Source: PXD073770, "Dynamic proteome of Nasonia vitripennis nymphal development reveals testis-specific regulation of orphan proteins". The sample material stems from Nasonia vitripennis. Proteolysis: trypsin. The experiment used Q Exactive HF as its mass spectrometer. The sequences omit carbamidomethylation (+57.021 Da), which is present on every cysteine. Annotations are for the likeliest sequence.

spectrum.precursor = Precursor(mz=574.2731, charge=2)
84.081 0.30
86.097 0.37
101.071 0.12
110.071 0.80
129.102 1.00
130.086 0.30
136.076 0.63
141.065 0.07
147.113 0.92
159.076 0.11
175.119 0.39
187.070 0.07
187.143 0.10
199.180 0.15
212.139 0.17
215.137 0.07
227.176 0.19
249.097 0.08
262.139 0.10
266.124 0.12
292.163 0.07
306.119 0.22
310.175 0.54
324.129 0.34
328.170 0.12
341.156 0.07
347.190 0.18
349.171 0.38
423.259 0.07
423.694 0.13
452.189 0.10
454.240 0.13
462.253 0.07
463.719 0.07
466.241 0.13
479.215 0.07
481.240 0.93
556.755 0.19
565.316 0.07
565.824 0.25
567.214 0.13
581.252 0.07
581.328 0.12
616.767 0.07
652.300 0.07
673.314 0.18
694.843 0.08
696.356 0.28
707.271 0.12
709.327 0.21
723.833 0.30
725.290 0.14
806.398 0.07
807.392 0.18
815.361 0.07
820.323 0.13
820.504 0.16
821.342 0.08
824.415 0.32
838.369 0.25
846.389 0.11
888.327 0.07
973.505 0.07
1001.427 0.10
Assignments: 147.11 [y1+], 310.18 [y2+], 423.26 [y3+], 581.33 [y5+], 696.36 [y6+], 824.42 [y7+], 481.24 [y8++], 187.07 [b2+], 324.13 [b3+], 452.19 [b4+], 567.21 [b5+], 725.29 [b7+], 838.37 [b8+], 1001.43 [b9+], 129.10 [y1-H2O+], 130.09 [y1-NH3+], 292.16 [y2-H2O+], 806.40 [y7-H2O+], 807.39 [y7-NH3+], 306.12 [b3-H2O+], 707.27 [b7-H2O+], 821.34 [b8-NH3+], 159.08 [a2+], 187.14 [int. TL-CO], 215.14 [int. TL], 266.12 [int. HQ], 84.08 [imm. K-NH3], 86.10 [imm. L/I], 101.07 [imm. Q], 110.07 [imm. H], 136.08 [imm. Y]
First choice: GEHQDGTLYK
Match confidence: 0.99
Mods: none
Chemical formula: C49H74N14O18
Precursor error: +1.0 ppm
Cleavages seen: 7 of 9
Residues whose order the peaks leave open: G1-E2, G6-T7